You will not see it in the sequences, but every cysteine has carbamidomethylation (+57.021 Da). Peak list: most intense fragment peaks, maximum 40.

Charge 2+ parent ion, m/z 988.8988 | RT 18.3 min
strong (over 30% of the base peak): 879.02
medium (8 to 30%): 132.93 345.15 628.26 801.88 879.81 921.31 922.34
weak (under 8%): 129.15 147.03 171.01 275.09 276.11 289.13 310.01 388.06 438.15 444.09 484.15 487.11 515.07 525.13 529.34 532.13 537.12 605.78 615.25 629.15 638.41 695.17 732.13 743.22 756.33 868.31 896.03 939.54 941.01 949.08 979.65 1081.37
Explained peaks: 879.02: b_8-NH3; 921.31: y_8; 922.34: y_8 13C; 438.15: y_3; 537.12: y_4; 310.01: y_2; 147.03: y_1; 1081.37: y_9; 732.13: b_7-NH3; 695.17: y_6; 532.13: b_5; 896.03: b_8; 515.07: b_5-NH3
Match: GACNEGCFCPEGTVQYK
Match confidence: very strong, 99%
Mass error: -1.6 ppm
Backbone bonds with an ion: 8 of 16
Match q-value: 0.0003
Protein's organism: Drosophila melanogaster
Residues whose order the peaks leave open: G1-E5, G6-F8, P10-E11, G12-T13

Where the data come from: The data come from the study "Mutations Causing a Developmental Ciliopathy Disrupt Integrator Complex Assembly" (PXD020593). Species in the dataset: Drosophila melanogaster and Homo sapiens. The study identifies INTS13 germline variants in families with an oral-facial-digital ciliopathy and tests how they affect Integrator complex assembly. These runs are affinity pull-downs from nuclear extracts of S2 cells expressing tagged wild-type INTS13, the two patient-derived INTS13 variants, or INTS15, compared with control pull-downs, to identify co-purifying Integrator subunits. Nuclear extracts, anti-FLAG agarose immunoprecipitation, S-Trap digestion with trypsin; nanoLC-MS/MS on C18 PepMap column, Orbitrap Fusion, positive mode top-speed DDA with ion-trap CID MS/MS, label free. Sample conditions: strain: S2. The peptides result from digestion with trypsin. Instrument | Orbitrap Fusion. Fragment tolerance: 0.5 m/z.